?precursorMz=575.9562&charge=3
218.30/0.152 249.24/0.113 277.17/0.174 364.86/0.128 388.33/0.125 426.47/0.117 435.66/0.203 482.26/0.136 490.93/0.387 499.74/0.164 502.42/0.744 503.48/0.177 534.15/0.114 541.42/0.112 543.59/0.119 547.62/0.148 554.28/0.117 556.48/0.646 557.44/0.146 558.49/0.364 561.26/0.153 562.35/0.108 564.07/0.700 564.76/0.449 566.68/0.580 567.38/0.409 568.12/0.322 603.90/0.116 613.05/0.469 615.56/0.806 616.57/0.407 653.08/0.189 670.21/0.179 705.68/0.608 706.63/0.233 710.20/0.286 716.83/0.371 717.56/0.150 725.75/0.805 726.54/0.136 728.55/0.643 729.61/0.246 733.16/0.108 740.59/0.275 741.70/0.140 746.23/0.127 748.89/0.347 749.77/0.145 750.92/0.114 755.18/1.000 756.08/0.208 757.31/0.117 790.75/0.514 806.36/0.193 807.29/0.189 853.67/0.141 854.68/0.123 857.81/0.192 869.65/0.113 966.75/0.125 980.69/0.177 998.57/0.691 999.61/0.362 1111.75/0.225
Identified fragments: 218.30 [y2] | 249.24 [a2] | 277.17 [b2] | 364.86 [y7++] | 388.33 [y4] | 426.47 [b8-H2O++] | 435.66 [b8++] | 490.93 [b9-H2O++] | 499.74 [b9++] | 502.42 [y5] | 503.48 [y5 isotope] | 556.48 [b10++] | 603.90 [b11-H2O++] | 613.05 [b11++] | 615.56 [y6] | 616.57 [y6 isotope] | 670.21 [b12++] | 705.68 [b13++] | 725.75 [y14++] | 728.55 [y7] | 729.61 [y7 isotope] | 755.18 [b14++] | 790.75 [b15++] | 857.81 [y8] | 869.65 [b8] | 998.57 [b9] | 999.61 [b9 isotope] | 1111.75 [b10]
Interpretation: IYSSSDDTELLNAVAK (prob. 99%)
Chemical formula: C74H120N18O29
Precursor mass error: -0.1 ppm
Share of listed intensity explained: 57%
Backbone bonds with an ion: 9 of 15
Precursor neutral mass: 1724.847 Da

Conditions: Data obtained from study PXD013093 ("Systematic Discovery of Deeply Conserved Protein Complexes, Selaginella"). The sample under study is from Selaginella moellendorffii. Conditions of this sample: run type: fraction series; material: green tissue; extract: native protein extract, size exclusion chromatography; fraction: SEC fraction 03. enzyme=trypsin. The experiment used Orbitrap Fusion Lumos as its mass spectrometer. MS2 resolution: low (0.5 m/z tolerance).